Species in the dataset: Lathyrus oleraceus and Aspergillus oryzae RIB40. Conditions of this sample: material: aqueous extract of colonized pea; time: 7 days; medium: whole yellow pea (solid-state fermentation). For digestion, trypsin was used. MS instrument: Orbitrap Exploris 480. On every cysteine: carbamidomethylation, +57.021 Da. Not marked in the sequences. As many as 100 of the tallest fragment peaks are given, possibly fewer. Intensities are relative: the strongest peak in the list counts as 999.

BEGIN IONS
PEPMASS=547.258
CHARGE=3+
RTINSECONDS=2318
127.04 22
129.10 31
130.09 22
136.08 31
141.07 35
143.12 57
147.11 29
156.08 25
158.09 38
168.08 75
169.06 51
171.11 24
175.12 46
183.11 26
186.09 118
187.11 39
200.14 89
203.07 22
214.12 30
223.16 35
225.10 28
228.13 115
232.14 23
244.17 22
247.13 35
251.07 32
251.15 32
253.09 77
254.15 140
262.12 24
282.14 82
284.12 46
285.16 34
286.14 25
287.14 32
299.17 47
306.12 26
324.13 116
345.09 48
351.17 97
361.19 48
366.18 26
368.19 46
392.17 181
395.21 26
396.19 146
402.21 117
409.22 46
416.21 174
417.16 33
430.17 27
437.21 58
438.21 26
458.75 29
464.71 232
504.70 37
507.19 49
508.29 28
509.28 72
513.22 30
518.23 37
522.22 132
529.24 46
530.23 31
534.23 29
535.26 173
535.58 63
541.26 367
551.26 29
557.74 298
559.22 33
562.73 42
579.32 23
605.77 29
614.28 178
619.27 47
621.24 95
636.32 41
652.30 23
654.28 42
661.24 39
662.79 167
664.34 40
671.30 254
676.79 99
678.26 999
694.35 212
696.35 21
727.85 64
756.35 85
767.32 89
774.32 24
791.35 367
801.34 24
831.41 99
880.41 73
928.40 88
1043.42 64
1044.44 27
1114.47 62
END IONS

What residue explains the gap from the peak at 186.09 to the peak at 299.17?
Observed 113.08, residue mass 113.08, matched to leucine or isoleucine (L/I).

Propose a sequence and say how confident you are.
#1 QGINLADHIGNDCGR, probability 99%

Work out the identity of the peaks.
y6 at 678.26, precursor-H2O^3 at 541.26, y7 at 791.35, y10^2 at 557.74, y12^2 at 671.30, y8^2 at 464.71, b7-H2O at 694.35, y3 at 392.17, y11^2 at 614.28, b8-H2O^2 at 416.21, y12-NH3^2 at 662.79, b4-NH3 at 396.19, y9^2 at 522.22, b2 at 186.09, int(ADH) at 324.13, int(IN) at 228.13, b8-H2O at 831.41, y5 at 621.24, int(IN-CO) at 200.14, y8 at 928.40, y14^2 at 756.35, b3-NH3 at 282.14, int(DH) at 253.09, b2-H2O at 168.08, b5-NH3 at 509.28, y9 at 1043.42, y13^2 at 727.85, y10 at 1114.47, int(LADH) at 437.21, int(GI-CO) at 143.12, b2-NH3 at 169.06, y4 at 507.19, b3 at 299.17, y1 at 175.12, y6-NH3 at 661.24, a2 at 158.09, int(HI-CO) at 223.16, int(GIN) at 285.16, int(HI) at 251.15, y9-H2O^2 at 513.22, y11-NH3^2 at 605.77, int(DH-CO) at 225.10, b5-H2O at 508.29, int(DHI) at 366.18, b4-H2O at 395.21, y7-NH3 at 774.32, int(GI) at 171.11, y2 at 232.14, b6-H2O at 579.32
Looks chimeric with: GGVIDDQFDK, charge 2, m/z 547.26; its peaks: y1 at 147.11, b3 at 214.12, y5 at 652.30, y6 at 767.32, y7 at 880.41